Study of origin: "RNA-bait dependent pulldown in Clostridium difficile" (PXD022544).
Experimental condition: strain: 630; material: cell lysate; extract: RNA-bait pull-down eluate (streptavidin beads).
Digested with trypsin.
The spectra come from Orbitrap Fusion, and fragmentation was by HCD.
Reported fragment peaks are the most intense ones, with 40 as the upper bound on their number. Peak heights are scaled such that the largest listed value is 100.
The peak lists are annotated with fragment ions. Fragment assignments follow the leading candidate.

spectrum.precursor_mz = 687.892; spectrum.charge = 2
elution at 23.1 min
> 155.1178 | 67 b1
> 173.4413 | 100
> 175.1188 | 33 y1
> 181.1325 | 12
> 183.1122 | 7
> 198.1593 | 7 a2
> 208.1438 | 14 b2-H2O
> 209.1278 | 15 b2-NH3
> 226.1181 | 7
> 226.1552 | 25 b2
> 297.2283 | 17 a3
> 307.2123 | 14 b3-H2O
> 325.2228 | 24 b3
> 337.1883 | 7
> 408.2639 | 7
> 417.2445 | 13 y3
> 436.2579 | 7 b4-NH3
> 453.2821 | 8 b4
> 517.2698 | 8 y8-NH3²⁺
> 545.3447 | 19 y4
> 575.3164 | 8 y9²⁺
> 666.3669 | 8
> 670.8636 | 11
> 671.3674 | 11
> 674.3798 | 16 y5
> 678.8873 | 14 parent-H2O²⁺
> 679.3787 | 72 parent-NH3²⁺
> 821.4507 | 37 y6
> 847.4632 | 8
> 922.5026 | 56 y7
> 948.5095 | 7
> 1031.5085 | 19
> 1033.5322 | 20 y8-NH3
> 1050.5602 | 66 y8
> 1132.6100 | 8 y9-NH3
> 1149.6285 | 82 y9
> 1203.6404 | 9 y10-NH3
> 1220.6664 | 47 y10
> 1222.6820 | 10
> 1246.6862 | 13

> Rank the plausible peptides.
1. [Delta:H(2)C(2)]-KAVQTFEKLER: very likely

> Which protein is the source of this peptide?
Polyribonucleotide nucleotidyltransferase (pnp, Q18BI4), residues 256 to 266.

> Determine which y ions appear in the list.
y1, y3, y4, y5, y6, y7, y8, y9 and y10.

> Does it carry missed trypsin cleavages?
2 left uncut: after K1 and K8.